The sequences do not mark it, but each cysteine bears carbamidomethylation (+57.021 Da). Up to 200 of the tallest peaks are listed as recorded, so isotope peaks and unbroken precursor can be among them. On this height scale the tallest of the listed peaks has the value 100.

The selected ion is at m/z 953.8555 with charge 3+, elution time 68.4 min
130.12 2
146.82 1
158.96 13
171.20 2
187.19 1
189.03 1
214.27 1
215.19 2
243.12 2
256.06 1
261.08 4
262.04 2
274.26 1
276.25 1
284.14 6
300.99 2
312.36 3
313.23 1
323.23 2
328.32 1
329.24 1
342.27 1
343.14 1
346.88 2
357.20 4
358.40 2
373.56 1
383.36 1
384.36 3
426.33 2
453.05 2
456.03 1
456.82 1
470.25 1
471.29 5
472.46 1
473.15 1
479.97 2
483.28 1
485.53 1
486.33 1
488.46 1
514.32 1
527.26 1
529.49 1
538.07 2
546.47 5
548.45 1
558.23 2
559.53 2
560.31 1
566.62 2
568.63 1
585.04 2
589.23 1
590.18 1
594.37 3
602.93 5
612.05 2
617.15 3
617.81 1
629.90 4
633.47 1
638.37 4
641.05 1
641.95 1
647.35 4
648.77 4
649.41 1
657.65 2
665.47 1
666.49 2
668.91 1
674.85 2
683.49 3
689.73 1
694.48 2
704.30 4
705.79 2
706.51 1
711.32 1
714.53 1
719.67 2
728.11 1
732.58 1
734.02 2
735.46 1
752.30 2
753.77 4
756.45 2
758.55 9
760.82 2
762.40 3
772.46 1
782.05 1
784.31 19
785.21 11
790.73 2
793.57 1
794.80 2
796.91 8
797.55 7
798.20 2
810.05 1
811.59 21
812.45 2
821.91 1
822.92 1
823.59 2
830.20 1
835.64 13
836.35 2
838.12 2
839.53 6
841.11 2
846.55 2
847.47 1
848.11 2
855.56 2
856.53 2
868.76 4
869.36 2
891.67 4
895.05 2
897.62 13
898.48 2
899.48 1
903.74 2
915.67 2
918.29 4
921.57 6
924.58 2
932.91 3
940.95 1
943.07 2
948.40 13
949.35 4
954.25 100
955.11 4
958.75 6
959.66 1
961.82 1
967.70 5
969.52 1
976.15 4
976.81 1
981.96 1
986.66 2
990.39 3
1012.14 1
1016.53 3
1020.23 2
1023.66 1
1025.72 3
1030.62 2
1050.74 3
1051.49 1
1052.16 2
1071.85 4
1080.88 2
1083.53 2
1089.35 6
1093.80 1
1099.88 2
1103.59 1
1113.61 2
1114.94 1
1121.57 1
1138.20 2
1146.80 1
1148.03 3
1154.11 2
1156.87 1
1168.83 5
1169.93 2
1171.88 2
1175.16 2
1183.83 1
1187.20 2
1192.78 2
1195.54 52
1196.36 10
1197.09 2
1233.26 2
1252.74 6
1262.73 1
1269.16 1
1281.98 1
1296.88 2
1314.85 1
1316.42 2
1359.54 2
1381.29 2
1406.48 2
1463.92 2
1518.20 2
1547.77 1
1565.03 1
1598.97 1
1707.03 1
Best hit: VAWNPDQDVVRPADKPITVTGGVVGLR (secure, 99%)
Theoretical neutral mass: 2858.5403 Da | Error: +1.5 ppm | Organism: Methylorubrum extorquens | Order taken from the database: V1-A2, P5-D6, V9-D14, T18-V19, T20-R27
Matched peaks: 158.96 immonium W, 171.20 b2, 357.20 b3, 471.29 b4, 472.46 b4 iso1, 683.49 b6, 758.55 y8, 797.55 y23^3, 811.59 b7, 812.45 b7 iso1, 897.62 y25^3, 958.75 y10, 959.66 y10 iso1, 967.70 y19^2, 1071.85 y11, 1089.35 y21^2, 1168.83 y12, 1169.93 y12 iso1, 1195.54 y23^2, 1296.88 y13

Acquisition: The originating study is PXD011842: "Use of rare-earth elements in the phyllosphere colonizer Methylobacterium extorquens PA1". The sample originates from Methylorubrum extorquens PA1. Sample details: strain: PA1; material: bacterial cells. The enzyme used for digestion was trypsin. Note that the data were acquired on Orbitrap Fusion with HCD fragmentation. Fragment tolerance: 0.5 m/z.